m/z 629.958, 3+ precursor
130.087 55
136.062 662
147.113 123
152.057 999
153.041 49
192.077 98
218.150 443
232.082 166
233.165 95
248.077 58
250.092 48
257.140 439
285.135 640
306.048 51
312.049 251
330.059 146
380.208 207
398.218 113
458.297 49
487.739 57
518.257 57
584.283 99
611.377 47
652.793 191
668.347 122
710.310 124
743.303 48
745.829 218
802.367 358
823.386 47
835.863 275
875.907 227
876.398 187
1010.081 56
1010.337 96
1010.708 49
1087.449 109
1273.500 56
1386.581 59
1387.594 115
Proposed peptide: HFLADGGTENGRDQGDAK [90%]
Chemical formula: C77H118N26O30
Intensity explained: 49%
Backbone bonds with an ion: 8 of 17
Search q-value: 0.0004
Protein: Glucan 1,4-beta-glucosidase (celD, A0A0H3C9L1)
Protein positions: 248-265
Protein's organism: Caulobacter vibrioides
Neutral mass: 1886.852 Da
Assignments: 147.113 y1, 218.150 y2, 518.257 y5, 652.793 y13²⁺, 710.310 y14²⁺, 745.829 y15²⁺, 802.367 y16²⁺, 875.907 y17²⁺, 285.135 b2, 398.218 b3, 584.283 b5, 835.863 b16²⁺, 130.087 y1-NH3, 380.208 b3-H2O, 257.140 a2

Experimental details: Taxonomy: Caulobacter vibrioides NA1000. Conditions of this sample: strain: NA1000; material: cells; genotype: wild type; time: exponential phase; medium: PYE; extract: SCX fraction, IMAC phosphopeptide enrichment. Proteolysis: trypsin. Spectra were recorded on Q Exactive using HCD fragmentation.